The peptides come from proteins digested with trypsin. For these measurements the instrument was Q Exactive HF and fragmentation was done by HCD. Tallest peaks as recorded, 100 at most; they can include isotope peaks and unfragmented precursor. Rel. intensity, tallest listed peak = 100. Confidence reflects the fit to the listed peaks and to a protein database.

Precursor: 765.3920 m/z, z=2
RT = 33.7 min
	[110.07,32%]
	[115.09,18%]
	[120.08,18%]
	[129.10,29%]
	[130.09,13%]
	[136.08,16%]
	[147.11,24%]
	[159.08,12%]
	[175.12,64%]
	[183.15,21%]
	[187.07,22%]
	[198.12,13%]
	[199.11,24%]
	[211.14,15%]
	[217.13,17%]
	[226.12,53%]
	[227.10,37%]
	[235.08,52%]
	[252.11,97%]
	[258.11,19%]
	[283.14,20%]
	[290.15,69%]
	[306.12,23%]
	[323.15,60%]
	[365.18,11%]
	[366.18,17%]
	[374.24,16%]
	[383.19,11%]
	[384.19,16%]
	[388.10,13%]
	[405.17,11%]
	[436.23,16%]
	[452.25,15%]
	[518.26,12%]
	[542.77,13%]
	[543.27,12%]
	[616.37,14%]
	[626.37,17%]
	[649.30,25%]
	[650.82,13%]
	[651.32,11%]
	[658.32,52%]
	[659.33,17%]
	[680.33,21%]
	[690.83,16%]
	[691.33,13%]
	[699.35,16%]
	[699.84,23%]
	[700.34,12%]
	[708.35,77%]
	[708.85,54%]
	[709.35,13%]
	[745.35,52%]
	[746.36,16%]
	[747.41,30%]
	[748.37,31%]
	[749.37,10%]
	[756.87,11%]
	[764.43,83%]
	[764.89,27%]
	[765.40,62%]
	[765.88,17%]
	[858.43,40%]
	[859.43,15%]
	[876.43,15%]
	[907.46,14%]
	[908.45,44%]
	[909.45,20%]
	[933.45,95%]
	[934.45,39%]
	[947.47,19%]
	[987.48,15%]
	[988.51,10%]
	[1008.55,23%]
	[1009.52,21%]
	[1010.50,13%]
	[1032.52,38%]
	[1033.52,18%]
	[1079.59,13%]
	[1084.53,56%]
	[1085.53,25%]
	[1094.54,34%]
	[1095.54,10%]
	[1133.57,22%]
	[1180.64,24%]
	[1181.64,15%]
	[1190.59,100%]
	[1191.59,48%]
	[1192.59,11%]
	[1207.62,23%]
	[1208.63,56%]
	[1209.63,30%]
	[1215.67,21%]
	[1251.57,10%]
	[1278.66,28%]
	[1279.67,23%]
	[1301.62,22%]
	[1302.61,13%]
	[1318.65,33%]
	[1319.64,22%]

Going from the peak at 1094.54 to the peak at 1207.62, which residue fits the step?
Delta = 113.08; match: leucine or isoleucine (L/I) (residue mass 113.08).

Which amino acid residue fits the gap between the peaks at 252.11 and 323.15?
The separation is 71.04, consistent with alanine (A) at residue mass 71.04.

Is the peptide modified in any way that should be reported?
No, there is none to report.

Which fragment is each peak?
  110.07 H immonium
  120.08 F immonium
  129.10 y1-18
  130.09 y1-17
  147.11 y1
  235.08 b2-17
  252.11 b2
  306.12 b3-17
  323.15 b3
  374.24 y3
  436.23 b4
  616.37 y5
  699.84 y12-17(2+)
  756.87 p-17(2+)
  947.47 y8
  1094.54 y9
  1095.54 y9 isotope
  1190.59 y10-17
  1191.59 y10-17 isotope
  1192.59 y10-17 2nd isotope
  1207.62 y10
  1278.66 y11
  1279.67 y11 isotope

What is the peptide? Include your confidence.
NHAIFSEDLENLK (confidence 0.90)

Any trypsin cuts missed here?
There are none.